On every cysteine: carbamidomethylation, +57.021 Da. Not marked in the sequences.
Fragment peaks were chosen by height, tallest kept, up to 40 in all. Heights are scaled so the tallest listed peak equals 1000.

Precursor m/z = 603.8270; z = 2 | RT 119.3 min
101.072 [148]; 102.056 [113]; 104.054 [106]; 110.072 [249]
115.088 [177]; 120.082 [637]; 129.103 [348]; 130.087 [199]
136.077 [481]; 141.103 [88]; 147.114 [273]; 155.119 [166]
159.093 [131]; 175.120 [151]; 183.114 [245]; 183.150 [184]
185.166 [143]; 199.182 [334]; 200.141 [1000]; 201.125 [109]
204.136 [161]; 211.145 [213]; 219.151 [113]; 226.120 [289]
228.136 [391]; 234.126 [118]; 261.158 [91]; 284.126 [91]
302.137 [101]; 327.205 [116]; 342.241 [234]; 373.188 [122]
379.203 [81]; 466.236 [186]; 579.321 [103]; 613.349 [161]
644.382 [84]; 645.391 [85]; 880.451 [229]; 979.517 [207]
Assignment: NLVDSVISTMK
Probability correct: 0.99
Modified residues: none
Precursor mass error: +5.7 ppm
Intensity explained: 41%
Protein: Pre-mRNA-processing protein PRP40 (PRP40, Q5A878)
Residues: 410-420
Measured neutral mass: 1205.639 Da
Assigned peaks:
101.072 [148] (unknown); 102.056 [113] (unknown); 104.054 [106] (immonium M); 110.072 [249] (unknown)
115.088 [177] (unknown); 120.082 [637] (unknown); 129.103 [348] (y1-H2O); 130.087 [199] (y1-NH3)
136.077 [481] (unknown); 141.103 [88] (unknown); 147.114 [273] (y1); 155.119 [166] (unknown)
159.093 [131] (unknown); 175.120 [151] (unknown); 183.114 [245] (unknown); 183.150 [184] (unknown)
185.166 [143] (unknown); 199.182 [334] (unknown); 200.141 [1000] (a2); 201.125 [109] (unknown)
204.136 [161] (unknown); 211.145 [213] (unknown); 219.151 [113] (unknown); 226.120 [289] (unknown)
228.136 [391] (b2); 234.126 [118] (unknown); 261.158 [91] (unknown); 284.126 [91] (internal-VDS-H2O)
302.137 [101] (internal-VDS); 327.205 [116] (b3); 342.241 [234] (unknown); 373.188 [122] (unknown)
379.203 [81] (y3); 466.236 [186] (y4); 579.321 [103] (y5); 613.349 [161] (unknown)
644.382 [84] (unknown); 645.391 [85] (unknown); 880.451 [229] (y8); 979.517 [207] (y9)

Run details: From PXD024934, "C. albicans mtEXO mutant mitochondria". Sampled organism(s): Candida albicans. Experimental condition: material: isolated mitochondria; extract: FASP trypsin digest. The peptides result from digestion with trypsin. Instrument: LTQ Orbitrap Elite, HCD.